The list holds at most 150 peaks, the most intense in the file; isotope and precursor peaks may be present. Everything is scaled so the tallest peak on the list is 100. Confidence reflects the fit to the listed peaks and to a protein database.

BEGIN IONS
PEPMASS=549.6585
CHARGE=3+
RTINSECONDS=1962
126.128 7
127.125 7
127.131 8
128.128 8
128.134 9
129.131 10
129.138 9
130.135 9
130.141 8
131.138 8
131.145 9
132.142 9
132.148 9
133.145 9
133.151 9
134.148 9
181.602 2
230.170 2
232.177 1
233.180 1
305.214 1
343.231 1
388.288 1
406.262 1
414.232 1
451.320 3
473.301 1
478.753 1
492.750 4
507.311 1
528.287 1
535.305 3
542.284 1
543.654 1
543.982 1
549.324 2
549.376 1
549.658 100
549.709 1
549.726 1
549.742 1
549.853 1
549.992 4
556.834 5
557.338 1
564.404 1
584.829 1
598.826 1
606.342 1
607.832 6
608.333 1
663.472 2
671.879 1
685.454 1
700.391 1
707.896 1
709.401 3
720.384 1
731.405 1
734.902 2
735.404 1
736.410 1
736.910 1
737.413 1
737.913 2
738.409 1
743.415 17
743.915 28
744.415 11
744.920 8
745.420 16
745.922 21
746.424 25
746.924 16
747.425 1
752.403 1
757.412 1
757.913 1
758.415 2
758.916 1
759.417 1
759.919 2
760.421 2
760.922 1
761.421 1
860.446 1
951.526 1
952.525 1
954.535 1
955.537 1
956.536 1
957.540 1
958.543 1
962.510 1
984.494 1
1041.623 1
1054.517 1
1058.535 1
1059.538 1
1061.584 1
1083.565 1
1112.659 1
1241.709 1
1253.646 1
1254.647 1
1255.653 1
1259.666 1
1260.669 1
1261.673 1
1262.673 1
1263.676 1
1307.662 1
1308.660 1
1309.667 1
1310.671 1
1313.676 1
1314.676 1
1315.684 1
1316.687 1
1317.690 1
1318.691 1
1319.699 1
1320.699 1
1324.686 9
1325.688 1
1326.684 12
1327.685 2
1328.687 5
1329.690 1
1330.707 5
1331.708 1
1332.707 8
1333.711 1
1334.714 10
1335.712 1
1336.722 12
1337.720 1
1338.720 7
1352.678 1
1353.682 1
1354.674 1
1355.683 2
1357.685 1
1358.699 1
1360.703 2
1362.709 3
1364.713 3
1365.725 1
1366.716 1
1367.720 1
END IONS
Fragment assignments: 451.32 (y1), 564.40 (y2), 663.47 (y3), 1041.62 (y6), 1112.66 (y7), 556.83 (y7^2), 1241.71 (y8), 406.26 (b1), 535.31 (b2), 606.34 (b3), 720.38 (b4), 984.49 (b6), 1083.57 (b7), 507.31 (a2), 543.65 (parent-H2O^3), 549.66 (parent^3), 305.21 (tag ion), 126.13 (reporter ion), 127.13 (reporter ion), 127.13 (reporter ion), 128.13 (reporter ion), 128.13 (reporter ion), 129.13 (reporter ion), 129.14 (reporter ion), 130.14 (reporter ion), 130.14 (reporter ion), 131.14 (reporter ion), 131.15 (reporter ion), 132.14 (reporter ion), 132.15 (reporter ion), 133.15 (reporter ion), 133.15 (reporter ion), 134.15 (reporter ion), 557.34 (y7^2 M+1)
Leading candidate: [TMTpro]-TEANLEVLK[TMTpro] + a sodium ion in place of a proton (+21.982 Da) (site open)
How sure: 0.40
Close rivals: none in contention
Measured neutral mass: 1645.954 Da

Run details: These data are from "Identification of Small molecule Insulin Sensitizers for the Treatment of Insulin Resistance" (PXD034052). Source organism: Mus musculus. Sample conditions: multiplex: pooled TMTpro-16plex channels of mixed experimental conditions. Digestion enzyme: trypsin. The fragmentation method was HCD, and the measurements were made on Orbitrap Eclipse.